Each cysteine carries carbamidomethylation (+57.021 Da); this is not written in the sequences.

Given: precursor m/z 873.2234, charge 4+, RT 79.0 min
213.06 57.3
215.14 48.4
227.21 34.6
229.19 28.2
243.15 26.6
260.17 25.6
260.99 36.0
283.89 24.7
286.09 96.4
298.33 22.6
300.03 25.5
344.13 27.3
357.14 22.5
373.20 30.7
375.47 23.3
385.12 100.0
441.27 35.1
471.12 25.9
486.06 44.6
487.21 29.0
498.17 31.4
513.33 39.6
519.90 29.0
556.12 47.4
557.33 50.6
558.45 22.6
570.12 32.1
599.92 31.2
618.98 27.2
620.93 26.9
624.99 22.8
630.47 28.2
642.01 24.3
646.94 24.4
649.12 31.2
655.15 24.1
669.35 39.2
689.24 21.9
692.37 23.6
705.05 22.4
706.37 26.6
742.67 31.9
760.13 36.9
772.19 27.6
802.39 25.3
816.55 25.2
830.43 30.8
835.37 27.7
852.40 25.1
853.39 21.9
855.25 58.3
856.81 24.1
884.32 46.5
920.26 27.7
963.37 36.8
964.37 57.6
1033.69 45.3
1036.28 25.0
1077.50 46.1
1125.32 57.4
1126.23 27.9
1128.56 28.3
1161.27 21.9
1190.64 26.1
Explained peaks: y2 +LK = 260.17, y4 +PE = 486.06, y5 +A = 557.33, y19²⁺ = 1033.69, y22²⁺ +AAI = 1161.27, b2 +DV = 215.14, b3 +A = 286.09, b4 +V = 385.12, b5 +I = 498.17, b8 +GGG = 669.35, b14²⁺ = 620.93, y2-NH3 = 243.15, y10-H2O = 1128.56, b10-H2O = 852.40, a4 = 357.14, y5 13C = 558.45
Potential peptides: {"DVAVIGGGNSGIEAAIDLAGIVN[Deamidated]HVTVLEFAPELK": 0.35, "DVAVIGGGNSGIEAAIDLAGIVNHVTVLEFAPELK at M+1": 0.15}
The 1 Da shift has two readings: isotope or deamidation.
Neutral mass: 3488.864 Da

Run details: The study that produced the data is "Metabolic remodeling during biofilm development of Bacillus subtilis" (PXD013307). The sample was taken from Bacillus subtilis subsp. subtilis NCIB 3610 = ATCC 6051 = DSM 10. The sample: strain: NCIB 3610; material: pellicle biofilm cells; time: 32 h. Protease used: trypsin. Which fragmentation method? HCD. Low-resolution MS/MS; allow 0.5 m/z on fragment masses.